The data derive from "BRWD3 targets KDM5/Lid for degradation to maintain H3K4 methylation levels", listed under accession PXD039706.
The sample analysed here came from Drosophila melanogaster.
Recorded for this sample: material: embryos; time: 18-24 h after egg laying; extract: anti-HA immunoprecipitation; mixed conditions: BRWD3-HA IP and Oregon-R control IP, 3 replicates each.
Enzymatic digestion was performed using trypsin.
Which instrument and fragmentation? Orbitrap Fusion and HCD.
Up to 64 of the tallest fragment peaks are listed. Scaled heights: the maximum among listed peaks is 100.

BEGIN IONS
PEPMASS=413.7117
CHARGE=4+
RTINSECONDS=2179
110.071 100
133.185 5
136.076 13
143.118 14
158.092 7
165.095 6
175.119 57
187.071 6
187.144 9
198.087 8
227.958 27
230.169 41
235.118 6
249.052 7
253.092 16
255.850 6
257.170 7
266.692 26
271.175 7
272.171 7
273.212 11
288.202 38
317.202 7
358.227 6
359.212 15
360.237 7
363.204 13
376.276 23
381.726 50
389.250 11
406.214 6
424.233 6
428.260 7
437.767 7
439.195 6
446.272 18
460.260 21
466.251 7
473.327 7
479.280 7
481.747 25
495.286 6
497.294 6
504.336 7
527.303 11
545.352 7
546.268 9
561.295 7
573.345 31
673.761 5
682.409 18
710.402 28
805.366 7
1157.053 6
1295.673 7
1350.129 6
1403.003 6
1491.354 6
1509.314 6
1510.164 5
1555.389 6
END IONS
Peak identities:
175.119  y1 +R
288.202  y2 +L
389.250  y3 +T
446.272  y4 +G
561.295  y5 +D
805.366  y7 +DE
359.212  b1 +(+229.16)-E
460.260  b2 +T
573.345  b3 +L
710.402  b4 +H
424.233  b5^2+ +H
481.747  b6^2+ +D
546.268  b7^2+ +E
158.092  y1-NH3
271.175  y2-NH3
428.260  y4-H2O
545.352  a3
682.409  a4
253.092  int. HD
110.071  immonium H
230.169  tag ion
Match: (+229.16)-ETLHHDEDGTLR - secure, 99%
Mods: a TMT 6/10/11-plex tag on the N-terminus
Calculated mass: 1650.8165 Da
Mass error: +0.8 ppm
Backbone bonds with an ion: 11 of 11
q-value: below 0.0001
Protein match: Fatty acid 2-hydroxylase (Fa2h, Q8SXY2)
Position in protein: 87-98